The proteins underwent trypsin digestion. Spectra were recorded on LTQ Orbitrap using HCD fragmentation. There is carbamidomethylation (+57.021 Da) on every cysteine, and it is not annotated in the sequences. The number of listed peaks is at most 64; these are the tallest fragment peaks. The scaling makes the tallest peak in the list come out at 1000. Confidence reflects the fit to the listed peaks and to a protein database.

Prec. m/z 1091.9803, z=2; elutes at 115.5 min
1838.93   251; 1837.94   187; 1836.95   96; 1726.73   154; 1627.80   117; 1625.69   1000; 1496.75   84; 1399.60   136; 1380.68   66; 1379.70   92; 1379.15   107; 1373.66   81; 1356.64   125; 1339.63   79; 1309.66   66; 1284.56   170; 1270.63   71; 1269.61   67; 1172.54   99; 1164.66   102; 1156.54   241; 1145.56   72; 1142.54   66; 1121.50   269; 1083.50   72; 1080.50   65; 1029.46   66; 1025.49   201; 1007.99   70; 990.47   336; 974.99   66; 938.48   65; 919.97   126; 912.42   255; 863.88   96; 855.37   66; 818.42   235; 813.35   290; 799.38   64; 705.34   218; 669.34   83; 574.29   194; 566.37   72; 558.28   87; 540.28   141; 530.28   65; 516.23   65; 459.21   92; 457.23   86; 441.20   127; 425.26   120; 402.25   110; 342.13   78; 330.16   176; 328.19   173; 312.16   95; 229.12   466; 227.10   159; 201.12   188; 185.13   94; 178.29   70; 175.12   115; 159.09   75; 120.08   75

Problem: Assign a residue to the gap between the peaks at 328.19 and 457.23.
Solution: The peaks are 129.04 apart, matching glutamate (E) with residue mass 129.04.

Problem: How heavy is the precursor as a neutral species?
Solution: 2181.946 Da, where the mass equals 2 times (m/z − 1.00728).

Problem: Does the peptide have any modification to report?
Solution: No, none to report.

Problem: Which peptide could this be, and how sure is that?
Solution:
1) VEVETPEDYMGDIMGDLNR, confident, 99%

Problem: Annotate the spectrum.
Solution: 175.12 y1, 201.12 a2, 227.10 int. PE, 229.12 b2, 312.16 int. VET-H2O, 328.19 b3, 330.16 int. VET, 342.13 int. PED, 402.25 y3, 457.23 b4, 459.21 int. EVET, 530.28 a5, 558.28 b5, 574.29 y5, 705.34 y6, 813.35 y14²⁺, 818.42 y7, 855.37 y15-NH3²⁺, 863.88 y15²⁺, 990.47 y9, 1121.50 y10, 1284.56 y11, 1399.60 y12, 1625.69 y14, 1726.73 y15

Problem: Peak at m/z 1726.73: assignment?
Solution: For m/z 1726.73, the assignment is y15: the last 15 residues (TPEDYMGDIMGDLNR), charge 1+.

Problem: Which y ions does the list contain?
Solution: y1, y3, y5, y6, y7, y9, y10, y11, y12, y14 and y15.

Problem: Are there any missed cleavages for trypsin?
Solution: None present.

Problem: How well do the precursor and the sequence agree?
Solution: With a calculated m/z of 1091.9852, the error comes to -4.5 ppm.